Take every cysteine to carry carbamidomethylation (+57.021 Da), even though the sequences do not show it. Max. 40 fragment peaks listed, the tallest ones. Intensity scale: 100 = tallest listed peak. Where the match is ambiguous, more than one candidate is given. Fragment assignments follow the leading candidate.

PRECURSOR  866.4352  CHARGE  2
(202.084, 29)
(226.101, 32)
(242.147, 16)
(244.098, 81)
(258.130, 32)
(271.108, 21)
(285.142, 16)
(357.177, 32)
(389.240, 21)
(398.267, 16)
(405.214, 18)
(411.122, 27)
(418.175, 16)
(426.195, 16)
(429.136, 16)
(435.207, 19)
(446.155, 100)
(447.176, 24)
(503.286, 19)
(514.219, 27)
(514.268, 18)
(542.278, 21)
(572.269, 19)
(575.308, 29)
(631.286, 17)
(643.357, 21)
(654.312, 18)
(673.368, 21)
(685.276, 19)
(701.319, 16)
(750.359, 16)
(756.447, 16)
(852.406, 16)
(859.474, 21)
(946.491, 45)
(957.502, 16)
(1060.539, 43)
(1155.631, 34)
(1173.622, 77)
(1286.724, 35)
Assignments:
202.084: internal SN
244.098: internal NE
357.177: internal NEI
389.240: y3
429.136: b4-17
446.155: b4
503.286: y4
654.312: b6-18
673.368: y6
859.474: y7
946.491: y8
1060.539: y9
1155.631: y10-18
1173.622: y10
1286.724: y11
Top candidate: DSNEILNSWAVNLEK
Probability correct: 99%
Mods: none
Chemical formula: C75H118N20O27
Precursor mass error: +4.8 ppm
Share of listed intensity explained: 54%
Bonds covered: 8 of 14
Protein's organism: Corchorus olitorius

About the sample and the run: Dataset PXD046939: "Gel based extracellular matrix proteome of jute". The sample was obtained from Corchorus olitorius. Sample details: strain: O-4; material: seedling. Protease for the digest: trypsin. Recorded on TripleTOF 6600.